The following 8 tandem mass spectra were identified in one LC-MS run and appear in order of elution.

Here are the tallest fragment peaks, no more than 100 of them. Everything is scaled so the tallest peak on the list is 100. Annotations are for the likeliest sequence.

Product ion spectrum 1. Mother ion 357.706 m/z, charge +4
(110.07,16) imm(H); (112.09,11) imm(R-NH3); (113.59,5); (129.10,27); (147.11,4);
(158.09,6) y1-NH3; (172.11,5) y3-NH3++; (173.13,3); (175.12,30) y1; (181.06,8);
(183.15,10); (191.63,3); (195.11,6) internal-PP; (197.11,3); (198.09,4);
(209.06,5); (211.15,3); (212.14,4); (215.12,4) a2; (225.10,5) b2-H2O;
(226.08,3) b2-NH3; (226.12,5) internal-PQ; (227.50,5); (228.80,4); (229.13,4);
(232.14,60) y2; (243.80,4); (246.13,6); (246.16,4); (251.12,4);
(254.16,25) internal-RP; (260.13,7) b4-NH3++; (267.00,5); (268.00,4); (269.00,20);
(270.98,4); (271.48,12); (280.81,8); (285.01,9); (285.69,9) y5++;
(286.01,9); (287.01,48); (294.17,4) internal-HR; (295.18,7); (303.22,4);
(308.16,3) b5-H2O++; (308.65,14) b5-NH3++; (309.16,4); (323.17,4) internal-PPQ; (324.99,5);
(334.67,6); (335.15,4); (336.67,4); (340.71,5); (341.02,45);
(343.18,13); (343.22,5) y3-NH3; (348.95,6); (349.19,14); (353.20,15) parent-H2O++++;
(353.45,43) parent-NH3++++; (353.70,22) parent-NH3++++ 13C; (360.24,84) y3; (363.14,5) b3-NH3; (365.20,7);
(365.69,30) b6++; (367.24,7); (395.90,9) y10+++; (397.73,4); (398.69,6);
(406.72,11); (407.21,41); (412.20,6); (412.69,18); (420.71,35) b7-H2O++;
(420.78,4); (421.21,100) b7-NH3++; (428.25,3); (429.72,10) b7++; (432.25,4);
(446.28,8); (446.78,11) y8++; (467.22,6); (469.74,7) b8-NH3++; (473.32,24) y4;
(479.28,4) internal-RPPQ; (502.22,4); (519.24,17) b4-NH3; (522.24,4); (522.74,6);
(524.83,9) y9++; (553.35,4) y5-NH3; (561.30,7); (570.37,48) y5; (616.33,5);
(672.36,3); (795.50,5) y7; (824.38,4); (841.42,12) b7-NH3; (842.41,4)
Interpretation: QNHRPPQPLKGR - 99%
Modifications: none; Share of listed intensity explained: 58%; Bond coverage: 10 of 11; Order not fixed by the main ion series: Q1-N2

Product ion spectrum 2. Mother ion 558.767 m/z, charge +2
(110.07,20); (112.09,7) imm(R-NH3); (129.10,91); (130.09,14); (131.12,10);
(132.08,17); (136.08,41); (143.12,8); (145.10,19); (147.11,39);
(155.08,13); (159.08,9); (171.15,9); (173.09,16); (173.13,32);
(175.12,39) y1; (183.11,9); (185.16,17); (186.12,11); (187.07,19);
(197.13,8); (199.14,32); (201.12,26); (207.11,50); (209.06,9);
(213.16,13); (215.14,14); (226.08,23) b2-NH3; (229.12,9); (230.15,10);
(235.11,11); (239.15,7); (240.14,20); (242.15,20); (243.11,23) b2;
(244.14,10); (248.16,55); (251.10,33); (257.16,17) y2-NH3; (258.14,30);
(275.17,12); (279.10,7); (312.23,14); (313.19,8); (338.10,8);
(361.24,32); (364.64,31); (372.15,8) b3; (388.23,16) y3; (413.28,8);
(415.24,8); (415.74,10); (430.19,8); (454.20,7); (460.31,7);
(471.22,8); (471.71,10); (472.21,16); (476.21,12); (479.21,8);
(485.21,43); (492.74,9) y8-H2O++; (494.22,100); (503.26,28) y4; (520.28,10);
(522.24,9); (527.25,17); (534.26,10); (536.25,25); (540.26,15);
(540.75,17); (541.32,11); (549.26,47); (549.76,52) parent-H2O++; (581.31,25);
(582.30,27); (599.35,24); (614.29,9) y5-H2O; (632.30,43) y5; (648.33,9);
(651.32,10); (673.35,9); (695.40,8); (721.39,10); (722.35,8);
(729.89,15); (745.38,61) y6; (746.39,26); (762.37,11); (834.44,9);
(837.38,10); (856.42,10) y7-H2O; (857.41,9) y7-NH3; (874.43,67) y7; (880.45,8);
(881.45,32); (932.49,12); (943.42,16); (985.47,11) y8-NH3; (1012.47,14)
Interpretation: NQELEDNVR - 99%
Modifications: none; Share of listed intensity explained: 22%; Bond coverage: 6 of 8; Order not fixed by the main ion series: N1-Q2, N7-V8

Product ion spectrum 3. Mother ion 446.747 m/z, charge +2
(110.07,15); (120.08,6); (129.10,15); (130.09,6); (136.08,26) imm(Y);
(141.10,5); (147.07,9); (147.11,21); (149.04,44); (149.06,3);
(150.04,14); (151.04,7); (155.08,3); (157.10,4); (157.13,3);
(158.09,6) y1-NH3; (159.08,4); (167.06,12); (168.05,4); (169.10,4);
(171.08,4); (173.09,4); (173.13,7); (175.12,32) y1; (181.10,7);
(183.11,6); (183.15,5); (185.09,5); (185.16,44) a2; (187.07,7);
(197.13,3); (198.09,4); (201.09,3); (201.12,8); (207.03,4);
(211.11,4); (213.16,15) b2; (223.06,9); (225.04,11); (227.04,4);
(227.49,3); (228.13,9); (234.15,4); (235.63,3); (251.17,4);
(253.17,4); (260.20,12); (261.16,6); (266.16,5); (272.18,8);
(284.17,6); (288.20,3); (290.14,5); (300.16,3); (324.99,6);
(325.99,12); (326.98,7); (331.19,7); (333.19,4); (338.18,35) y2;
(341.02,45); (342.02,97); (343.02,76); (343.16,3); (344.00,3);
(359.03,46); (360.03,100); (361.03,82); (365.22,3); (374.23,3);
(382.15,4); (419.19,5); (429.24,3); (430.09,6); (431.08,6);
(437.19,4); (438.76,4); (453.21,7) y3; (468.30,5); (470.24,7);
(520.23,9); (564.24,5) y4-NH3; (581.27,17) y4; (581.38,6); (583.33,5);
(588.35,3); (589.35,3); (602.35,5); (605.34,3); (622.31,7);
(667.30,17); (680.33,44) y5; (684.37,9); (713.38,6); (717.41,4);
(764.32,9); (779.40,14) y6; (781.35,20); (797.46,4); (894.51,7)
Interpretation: LVVQDYR - 99%
Modifications: none; Share of listed intensity explained: 19%; Bond coverage: 6 of 6; Order not fixed by the main ion series: none
Likely also present: INFTEDR [z=2] - 228.13: b2; 290.14: y2; 419.19: y3; 520.23: y4; 667.30: y5; 781.35: y6

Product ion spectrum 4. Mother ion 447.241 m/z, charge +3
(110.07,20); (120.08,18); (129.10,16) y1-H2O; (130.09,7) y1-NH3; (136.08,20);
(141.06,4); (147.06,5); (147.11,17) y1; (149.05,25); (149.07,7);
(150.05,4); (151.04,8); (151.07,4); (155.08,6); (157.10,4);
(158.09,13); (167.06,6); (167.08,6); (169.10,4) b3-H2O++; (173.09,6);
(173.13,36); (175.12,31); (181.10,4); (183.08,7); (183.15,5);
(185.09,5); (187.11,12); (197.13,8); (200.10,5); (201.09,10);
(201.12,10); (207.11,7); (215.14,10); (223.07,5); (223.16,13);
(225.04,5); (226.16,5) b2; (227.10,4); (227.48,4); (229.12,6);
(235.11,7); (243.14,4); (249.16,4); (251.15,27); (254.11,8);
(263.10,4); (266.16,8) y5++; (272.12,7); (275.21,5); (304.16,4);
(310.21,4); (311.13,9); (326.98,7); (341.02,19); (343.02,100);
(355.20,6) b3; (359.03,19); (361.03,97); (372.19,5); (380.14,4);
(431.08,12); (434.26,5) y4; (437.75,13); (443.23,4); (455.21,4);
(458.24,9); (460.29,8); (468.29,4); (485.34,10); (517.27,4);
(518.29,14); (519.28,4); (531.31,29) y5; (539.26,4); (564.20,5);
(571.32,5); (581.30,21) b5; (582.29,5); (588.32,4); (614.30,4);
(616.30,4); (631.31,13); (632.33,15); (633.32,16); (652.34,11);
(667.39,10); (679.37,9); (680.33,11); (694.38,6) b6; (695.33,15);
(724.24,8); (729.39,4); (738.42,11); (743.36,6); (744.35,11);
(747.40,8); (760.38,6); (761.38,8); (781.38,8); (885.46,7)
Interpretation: KPEPELDPSSIK - 90%
Modifications: none; Share of listed intensity explained: 11%; Bond coverage: 7 of 11; Order not fixed by the main ion series: K1-P2, P4-E5, S9-I11

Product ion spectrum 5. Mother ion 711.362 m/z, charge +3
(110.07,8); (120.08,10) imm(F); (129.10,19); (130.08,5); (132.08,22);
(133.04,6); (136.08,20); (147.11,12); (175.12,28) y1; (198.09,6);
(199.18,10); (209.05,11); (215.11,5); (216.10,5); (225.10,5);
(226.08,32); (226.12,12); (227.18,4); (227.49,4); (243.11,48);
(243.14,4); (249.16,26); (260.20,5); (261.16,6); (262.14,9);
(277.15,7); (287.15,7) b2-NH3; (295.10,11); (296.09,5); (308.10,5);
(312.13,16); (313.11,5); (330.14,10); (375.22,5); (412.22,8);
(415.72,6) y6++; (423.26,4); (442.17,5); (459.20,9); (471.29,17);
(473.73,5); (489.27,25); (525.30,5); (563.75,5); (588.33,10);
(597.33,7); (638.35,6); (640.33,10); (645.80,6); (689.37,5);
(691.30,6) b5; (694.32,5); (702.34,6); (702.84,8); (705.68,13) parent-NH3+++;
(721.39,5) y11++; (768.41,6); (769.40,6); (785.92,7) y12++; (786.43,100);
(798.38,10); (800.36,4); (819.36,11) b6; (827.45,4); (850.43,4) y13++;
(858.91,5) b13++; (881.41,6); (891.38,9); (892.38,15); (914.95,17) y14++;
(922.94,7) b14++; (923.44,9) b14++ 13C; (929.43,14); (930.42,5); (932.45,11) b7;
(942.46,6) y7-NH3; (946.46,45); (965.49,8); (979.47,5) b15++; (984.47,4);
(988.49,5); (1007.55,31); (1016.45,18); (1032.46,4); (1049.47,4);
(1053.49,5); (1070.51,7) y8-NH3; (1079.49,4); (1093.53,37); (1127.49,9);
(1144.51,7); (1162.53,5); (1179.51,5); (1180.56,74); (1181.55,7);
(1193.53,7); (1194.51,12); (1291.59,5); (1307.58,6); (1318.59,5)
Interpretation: FREEEQLLQEREEQLR - 90%
Modifications: none; Share of listed intensity explained: 14%; Bond coverage: 10 of 15; Order not fixed by the main ion series: F1-R2, L8-E10, R11-E13

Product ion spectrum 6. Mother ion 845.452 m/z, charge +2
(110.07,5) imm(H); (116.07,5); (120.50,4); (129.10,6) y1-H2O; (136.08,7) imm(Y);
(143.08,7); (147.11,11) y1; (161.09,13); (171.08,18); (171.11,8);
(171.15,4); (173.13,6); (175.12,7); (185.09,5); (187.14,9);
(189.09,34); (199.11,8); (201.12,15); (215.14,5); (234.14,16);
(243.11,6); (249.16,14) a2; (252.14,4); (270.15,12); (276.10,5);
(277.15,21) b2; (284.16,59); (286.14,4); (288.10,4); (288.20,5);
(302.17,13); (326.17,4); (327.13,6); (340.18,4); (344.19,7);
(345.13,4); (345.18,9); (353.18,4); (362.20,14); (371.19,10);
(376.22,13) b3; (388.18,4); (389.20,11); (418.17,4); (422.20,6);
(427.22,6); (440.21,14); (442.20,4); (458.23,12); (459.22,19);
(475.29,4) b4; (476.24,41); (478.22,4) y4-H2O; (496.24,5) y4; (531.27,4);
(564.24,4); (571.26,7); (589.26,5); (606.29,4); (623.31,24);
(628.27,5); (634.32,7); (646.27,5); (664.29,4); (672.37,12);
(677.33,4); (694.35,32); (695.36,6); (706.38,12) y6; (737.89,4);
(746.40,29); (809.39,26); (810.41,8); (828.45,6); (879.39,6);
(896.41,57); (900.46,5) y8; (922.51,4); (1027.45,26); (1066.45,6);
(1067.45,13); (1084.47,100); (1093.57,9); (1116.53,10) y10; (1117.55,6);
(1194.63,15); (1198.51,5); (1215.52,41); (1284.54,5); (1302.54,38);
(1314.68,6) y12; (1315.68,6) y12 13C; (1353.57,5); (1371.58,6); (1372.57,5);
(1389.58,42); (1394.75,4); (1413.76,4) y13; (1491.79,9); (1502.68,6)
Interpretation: YLVVVTDGHPLEGYK - 90%
Modifications: none; Share of listed intensity explained: 11%; Bond coverage: 8 of 14; Order not fixed by the main ion series: Y1-L2, T6-D7, G8-H9, P10-L11, E12-Y14
Likely also present: STLSSMGMSDAFNQSK [z=2] - 189.09: b2; 234.14: y2; 302.17: b3; 362.20: y3; 389.20: b4; 476.24: y4; 623.31: y5; 664.29: b7; 694.35: y6; 896.41: y8; 1027.45: y9; 1084.47: y10; 1302.54: y12; 1389.58: y13

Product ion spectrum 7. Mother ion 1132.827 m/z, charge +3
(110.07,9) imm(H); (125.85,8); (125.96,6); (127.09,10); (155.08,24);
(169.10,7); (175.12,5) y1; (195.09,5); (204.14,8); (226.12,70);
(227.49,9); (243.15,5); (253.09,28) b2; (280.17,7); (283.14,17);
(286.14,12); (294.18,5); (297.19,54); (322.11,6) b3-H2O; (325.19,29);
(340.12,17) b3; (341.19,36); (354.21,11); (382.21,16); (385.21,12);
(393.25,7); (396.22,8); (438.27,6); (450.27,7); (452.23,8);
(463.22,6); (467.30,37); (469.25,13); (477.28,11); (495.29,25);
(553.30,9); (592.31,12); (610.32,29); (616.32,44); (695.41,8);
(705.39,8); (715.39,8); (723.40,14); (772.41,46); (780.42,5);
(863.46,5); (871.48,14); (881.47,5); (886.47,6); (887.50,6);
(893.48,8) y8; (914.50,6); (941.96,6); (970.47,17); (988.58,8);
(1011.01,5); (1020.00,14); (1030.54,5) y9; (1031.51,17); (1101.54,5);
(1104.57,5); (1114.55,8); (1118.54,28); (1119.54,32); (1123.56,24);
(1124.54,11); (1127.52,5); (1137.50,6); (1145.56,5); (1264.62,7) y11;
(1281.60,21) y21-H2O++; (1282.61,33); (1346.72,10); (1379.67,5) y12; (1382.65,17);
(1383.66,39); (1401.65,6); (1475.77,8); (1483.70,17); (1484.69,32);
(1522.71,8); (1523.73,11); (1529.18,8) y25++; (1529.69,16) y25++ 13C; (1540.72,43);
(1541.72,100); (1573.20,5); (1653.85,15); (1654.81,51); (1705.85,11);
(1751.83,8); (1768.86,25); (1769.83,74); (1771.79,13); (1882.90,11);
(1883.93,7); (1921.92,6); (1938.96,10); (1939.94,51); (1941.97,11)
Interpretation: DHSPC(cam)YGYQWLSEEHQDAYHSANLVFSR - 90%
Modifications: carbamidomethylation on C5; Share of listed intensity explained: 8%; Bond coverage: 7 of 27; Order not fixed by the main ion series: D1-H2, P4-Q16, A18-Y19, S21-S27

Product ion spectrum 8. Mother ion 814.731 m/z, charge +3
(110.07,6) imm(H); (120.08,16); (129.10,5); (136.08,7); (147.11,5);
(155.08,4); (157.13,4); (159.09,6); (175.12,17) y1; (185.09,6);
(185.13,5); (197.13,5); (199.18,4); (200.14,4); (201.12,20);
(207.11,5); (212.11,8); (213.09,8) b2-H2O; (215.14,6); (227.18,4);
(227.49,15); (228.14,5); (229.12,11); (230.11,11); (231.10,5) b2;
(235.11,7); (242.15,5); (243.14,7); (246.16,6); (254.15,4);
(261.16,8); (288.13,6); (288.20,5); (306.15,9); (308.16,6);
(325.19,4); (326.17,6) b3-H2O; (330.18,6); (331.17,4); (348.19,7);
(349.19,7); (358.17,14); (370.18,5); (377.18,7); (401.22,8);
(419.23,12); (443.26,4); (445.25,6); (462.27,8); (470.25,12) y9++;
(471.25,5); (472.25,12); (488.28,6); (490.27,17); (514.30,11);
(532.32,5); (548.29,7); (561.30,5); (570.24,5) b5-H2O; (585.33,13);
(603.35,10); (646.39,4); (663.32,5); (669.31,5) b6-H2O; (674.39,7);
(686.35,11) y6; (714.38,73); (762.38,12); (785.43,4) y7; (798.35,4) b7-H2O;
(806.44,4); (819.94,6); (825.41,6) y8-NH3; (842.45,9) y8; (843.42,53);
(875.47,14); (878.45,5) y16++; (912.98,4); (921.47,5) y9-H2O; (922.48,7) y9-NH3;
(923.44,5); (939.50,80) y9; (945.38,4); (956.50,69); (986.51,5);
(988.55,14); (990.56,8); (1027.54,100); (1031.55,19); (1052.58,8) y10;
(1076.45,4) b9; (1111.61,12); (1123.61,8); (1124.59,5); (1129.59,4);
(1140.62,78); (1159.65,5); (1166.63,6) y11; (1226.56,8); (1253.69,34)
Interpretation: ETIEDVEEMLSNLPGVTSVHSR - 90%
Modifications: none; Share of listed intensity explained: 18%; Bond coverage: 10 of 21; Order not fixed by the main ion series: E1-T2, I3-V6, E7-M9, L10-S11, T17-S21
Likely also present: AASFLLALEPELEAR [z=2] - 230.11: b3; 246.16: y2; 377.18: b4; 488.28: y4; 490.27: b5; 603.35: b6; 674.39: b7; 714.38: y6; 843.42: y7; 956.50: y8; 1027.54: y9; 1140.62: y10

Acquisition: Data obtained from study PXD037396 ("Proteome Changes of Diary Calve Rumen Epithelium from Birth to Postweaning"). Organism: Bos taurus. Sample conditions: strain: Holstein; material: rumen epithelium. The sample was digested using trypsin. Instrument = Q Exactive HF; fragmentation = HCD.